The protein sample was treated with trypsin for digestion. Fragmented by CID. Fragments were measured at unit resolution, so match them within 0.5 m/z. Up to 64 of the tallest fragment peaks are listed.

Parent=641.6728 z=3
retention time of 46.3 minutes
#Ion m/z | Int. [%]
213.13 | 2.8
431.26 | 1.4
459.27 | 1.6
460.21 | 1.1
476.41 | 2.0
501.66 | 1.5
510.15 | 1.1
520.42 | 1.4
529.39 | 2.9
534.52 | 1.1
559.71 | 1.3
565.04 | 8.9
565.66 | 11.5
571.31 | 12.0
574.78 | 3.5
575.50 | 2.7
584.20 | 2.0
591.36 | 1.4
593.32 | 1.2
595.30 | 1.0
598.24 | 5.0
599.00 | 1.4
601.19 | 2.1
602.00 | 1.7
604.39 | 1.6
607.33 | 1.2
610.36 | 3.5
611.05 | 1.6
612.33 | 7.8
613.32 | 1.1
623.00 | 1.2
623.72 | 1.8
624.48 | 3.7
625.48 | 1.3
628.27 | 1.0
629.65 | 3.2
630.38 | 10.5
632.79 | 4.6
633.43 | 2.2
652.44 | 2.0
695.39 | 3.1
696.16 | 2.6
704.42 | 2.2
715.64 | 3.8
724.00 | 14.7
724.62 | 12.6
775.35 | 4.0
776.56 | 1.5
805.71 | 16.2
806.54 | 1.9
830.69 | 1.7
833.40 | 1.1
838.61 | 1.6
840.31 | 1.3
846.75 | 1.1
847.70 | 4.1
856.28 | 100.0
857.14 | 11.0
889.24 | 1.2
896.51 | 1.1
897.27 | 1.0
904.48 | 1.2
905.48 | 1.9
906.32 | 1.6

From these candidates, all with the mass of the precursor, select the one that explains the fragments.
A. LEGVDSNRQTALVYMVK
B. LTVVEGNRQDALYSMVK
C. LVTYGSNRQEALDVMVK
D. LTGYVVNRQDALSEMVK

Candidate C.

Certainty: near certain, 99%
What each peak is:
y15^2+	856.28
y14^2+	805.71
y13^2+	724.00
b13^2+	724.62
y15^3+	571.31
b10-H2O^2+ or y15-NH3^3+	565.66
y7	775.35
b10^2+	574.78
b11^2+	610.36
y12^2+	695.39
b2	213.13
y6	704.42
y4	476.41